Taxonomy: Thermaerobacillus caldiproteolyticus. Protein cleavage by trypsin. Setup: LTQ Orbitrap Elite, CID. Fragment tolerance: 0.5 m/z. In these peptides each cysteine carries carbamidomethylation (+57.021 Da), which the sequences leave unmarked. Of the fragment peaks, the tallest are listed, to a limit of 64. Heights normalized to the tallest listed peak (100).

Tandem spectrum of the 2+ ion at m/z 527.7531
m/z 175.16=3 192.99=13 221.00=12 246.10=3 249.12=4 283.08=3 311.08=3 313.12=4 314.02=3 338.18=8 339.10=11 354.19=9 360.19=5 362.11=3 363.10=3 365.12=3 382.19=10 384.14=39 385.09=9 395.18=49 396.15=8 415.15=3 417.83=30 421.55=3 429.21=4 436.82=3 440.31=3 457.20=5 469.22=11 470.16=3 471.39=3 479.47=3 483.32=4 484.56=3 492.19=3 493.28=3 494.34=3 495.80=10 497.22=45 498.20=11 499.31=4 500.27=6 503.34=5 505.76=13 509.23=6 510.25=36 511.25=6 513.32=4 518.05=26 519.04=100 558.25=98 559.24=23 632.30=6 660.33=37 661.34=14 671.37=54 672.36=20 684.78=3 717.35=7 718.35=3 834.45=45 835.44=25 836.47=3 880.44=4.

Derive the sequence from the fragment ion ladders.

Converting the precursor at m/z 527.7531 (2+) to neutral mass gives 1053.492 Da.

y ions in order from the C-terminus, measured from water plus a proton (19.018):
y1 175.16: +156.14 = R
y2 338.18: +163.02 = Y
y3 395.18: +57.00 = G
y4 558.25: +163.07 = Y
y5 671.37: +113.12 = L/I
y6 834.45: +163.08 = Y
Gap from the last y ion to MH+: 220.05 = maybe G + Y; order not shown

b series read N-terminus first; origin at a proton (1.007):
b2 221.00: +219.99 = maybe G + Y; order not shown
b3 384.14: +163.14 = Y
b4 497.22: +113.08 = L/I
b5 660.33: +163.11 = Y
b6 717.35: +57.02 = G
b7 880.44: +163.09 = Y
Step from the final b ion to the whole peptide (MH+ - H2O): 156.05 = R

These singly charged ions give only part of the sequence: (219.99 Da)YLYGYR. Mass does not tell L from I, so L stands for either.

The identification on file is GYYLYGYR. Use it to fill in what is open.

GY weighs 220.085, for the gap of 219.99.
Calculated mass 1053.492 Da; observed 1053.492 Da.

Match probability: 99%
Explained peaks: y1 at 175.16 | a2 at 192.99 | b2 at 221.00 | y2 at 338.18 | b3 at 384.14 | b3+i at 385.09 | y3 at 395.18 | y3+i at 396.15 | y6(2+) at 417.83 | a4 at 469.22 | b4 at 497.22 | b4+i at 498.20 | p-18(2+) at 519.04 | y4 at 558.25 | y4+i at 559.24 | a5 at 632.30 | b5 at 660.33 | b5+i at 661.34 | y5 at 671.37 | y5+i at 672.36 | b6 at 717.35 | b6+i at 718.35 | y6 at 834.45 | y6+i at 835.44 | b7 at 880.44